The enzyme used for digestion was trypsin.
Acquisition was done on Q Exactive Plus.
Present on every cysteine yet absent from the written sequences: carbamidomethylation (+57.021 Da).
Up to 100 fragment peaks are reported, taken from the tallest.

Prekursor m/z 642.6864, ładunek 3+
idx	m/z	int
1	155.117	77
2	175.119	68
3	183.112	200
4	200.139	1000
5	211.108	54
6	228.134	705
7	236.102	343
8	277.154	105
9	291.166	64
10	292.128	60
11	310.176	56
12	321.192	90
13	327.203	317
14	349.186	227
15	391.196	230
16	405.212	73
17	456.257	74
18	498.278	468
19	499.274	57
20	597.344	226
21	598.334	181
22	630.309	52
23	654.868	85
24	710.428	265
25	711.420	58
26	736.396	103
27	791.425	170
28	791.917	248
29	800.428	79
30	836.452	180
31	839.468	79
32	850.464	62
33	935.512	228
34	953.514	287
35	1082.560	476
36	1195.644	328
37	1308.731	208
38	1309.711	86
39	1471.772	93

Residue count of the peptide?
16 amino acid residues.

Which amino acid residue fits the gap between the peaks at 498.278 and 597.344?
The observed gap, 99.066, agrees with the residue mass of valine (V), 99.068.

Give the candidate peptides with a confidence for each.
NLVQYLIENELVSHVR 99%

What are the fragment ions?
mz,ion
200.14,a2
228.13,b2
1082.56,y9
498.28,y4
1195.64,y10
327.20,b3
953.51,y8
710.43,y6
791.92,y13-NH3++
391.20,internal-VQY
935.51,y8-H2O
597.34,y5
1308.73,y11
791.43,y13-H2O++
277.15,internal-YL
736.40,y12++
1471.77,y12
654.87,y11++
839.47,y7
800.43,y13++
405.21,internal-QYL
175.12,y1
292.13,internal-QY
310.18,b3-NH3
211.11,b2-NH3